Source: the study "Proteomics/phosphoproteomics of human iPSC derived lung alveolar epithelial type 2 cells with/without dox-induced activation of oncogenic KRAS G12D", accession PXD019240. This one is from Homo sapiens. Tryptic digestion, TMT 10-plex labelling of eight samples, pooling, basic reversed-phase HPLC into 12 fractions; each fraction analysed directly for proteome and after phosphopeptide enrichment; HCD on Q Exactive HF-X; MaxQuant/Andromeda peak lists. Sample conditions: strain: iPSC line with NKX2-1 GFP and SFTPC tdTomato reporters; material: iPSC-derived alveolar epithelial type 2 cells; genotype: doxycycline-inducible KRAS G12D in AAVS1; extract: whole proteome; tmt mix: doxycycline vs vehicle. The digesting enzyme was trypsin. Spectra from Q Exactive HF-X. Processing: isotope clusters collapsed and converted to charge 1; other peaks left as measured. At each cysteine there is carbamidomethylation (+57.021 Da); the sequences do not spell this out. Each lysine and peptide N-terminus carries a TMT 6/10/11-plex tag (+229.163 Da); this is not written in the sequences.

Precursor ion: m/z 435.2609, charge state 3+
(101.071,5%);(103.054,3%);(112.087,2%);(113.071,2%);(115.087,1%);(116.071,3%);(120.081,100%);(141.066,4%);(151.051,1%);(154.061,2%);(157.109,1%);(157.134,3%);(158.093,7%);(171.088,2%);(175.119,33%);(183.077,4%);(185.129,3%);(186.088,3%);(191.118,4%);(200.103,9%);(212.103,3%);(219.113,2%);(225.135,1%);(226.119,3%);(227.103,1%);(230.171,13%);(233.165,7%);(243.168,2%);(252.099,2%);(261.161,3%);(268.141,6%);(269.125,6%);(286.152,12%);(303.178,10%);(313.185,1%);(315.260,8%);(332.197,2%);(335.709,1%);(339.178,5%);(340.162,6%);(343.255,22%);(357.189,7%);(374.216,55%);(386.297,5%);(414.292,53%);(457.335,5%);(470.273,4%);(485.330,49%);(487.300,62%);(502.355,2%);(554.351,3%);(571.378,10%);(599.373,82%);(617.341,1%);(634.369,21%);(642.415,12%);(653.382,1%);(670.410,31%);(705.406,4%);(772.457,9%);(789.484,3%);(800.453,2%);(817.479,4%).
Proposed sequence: LAANAFLAQR
Reliability: very strong, 99%
Modified residues: only the fixed ones
Molecular formula: C56[13C]4H99N16[15N]O15
Calculated monoisotopic mass: 1302.7611 Da
Explained intensity: 90%
Bond coverage: 9 of 9
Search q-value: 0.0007
Protein: UDP-glucose 6-dehydrogenase (UGDH, O60701)
Precursor neutral mass: 1302.761 Da
Residues the ladder does not order: none
Peak assignments: imm(Q) = 101.071; imm(R-NH3) = 112.087; imm(F) = 120.081; y_1-H2O = 157.109; internal LA-CO = 157.134; y_1-NH3 = 158.093; y_1 = 175.119; internal LA = 185.129; internal AN = 186.088; internal AF-CO = 191.118; internal AQ = 200.103; internal AF = 219.113; cleaved tag = 230.171; internal FL-CO = 233.165; internal FL = 261.161; y_2-NH3 = 286.152; y_2 = 303.178; a_1 = 315.260; internal AFL = 332.197; b_1 = 343.255; y_3-NH3 = 357.189; y_3 = 374.216; a_2 = 386.297; b_2 = 414.292; a_3 = 457.335; y_4-NH3 = 470.273; b_3 = 485.330; y_4 = 487.300; a_4 = 571.378; b_4 = 599.373; y_5-NH3 = 617.341; y_5 = 634.369; a_5 = 642.415; b_5-NH3 = 653.382; b_5 = 670.410; y_6 = 705.406; a_6 = 789.484; b_6-NH3 = 800.453; b_6 = 817.479